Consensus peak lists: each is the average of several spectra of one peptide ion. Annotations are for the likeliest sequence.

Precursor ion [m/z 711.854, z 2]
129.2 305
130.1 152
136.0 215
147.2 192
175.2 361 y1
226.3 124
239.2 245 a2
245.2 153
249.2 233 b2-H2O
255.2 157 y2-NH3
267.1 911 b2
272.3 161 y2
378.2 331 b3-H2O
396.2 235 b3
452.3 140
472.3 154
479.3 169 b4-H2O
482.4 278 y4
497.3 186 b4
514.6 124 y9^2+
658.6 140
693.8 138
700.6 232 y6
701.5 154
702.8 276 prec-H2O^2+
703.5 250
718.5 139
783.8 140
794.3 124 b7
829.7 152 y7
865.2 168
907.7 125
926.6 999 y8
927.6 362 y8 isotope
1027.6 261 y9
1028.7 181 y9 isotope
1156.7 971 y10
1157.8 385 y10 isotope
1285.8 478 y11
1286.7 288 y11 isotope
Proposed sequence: HEETPEAFPLPR
Posterior probability: 0.99
Runners-up: -
Monoisotopic mass: 1421.6939 Da

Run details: The origin of the sample is Zea mays. Precursors were fragmented using HCD. The fragment scans are low resolution (about ±0.5 m/z).